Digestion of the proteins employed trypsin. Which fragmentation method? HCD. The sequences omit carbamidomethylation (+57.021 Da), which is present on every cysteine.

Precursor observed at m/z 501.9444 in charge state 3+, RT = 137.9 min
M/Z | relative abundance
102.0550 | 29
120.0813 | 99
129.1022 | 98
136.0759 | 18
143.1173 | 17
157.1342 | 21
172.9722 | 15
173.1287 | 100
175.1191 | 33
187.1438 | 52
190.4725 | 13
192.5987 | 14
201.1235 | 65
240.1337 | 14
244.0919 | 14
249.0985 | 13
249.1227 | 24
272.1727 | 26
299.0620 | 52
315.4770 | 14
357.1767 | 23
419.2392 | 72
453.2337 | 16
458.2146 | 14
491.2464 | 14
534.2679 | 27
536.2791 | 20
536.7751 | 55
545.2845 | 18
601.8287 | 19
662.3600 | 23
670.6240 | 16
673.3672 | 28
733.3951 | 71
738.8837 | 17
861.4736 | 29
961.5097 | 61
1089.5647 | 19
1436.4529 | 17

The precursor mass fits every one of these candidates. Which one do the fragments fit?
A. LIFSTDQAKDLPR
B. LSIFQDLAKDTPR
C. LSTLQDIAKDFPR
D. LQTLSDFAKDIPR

Answer: C
The matched b and y ions number 2 for A, 3 for B, 11 for C and 3 for D.

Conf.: confident, 99%
Fragment ions: 175.12 is y1 | 272.17 is y2 | 419.24 is y3 | 534.27 is y4 | 662.36 is y5 | 733.40 is y6 | 961.51 is y8 | 1089.56 is y9 | 545.28 is y9++ | 601.83 is y10++ | 201.12 is b2 | 536.28 is y9-H2O++ | 536.78 is y9-NH3++ | 173.13 is a2 | 244.09 is internal QD | 357.18 is internal LQD | 120.08 is imm. F